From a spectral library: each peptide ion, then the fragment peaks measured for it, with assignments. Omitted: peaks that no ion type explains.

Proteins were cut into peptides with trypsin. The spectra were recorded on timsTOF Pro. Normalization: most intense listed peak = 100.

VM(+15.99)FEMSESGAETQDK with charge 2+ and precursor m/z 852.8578
247.106	7	b2
330.180	11	b3-64
366.182	14	a3
373.166	12	y3-17
394.175	13	b3
491.245	38	y4
523.219	58	b4
555.196	15	int. M(+15.99)FEM
636.247	12	b5-18
654.258	32	b5
691.317	11	y6
723.284	7	b6-18
741.292	5	b6
748.344	38	y7
835.377	100	y8
870.335	7	b7
964.425	38	y9
1033.439	9	y10-18
1051.452	83	y10
1182.493	52	y11
1214.473	10	b11
1311.541	12	y12
1458.595	77	y13
1605.633	26	y14
Match probability: 0.99

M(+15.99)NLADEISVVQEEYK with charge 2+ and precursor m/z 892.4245
262.082	29	b2
311.169	24	b3-64
347.169	7	a3
357.174	8	int. VQE
375.167	53	b3
446.209	15	b4
497.235	8	b5-64
543.218	10	b5-18
561.228	18	b5
568.259	18	y4
673.242	13	b6-17
690.275	22	b6
696.317	48	y5
785.343	8	b7-18
795.384	67	y6
981.485	100	y8
989.464	10	b9
1094.563	39	y9
1223.615	27	y10
1338.635	30	y11
1409.676	43	y12
Match probability: 0.99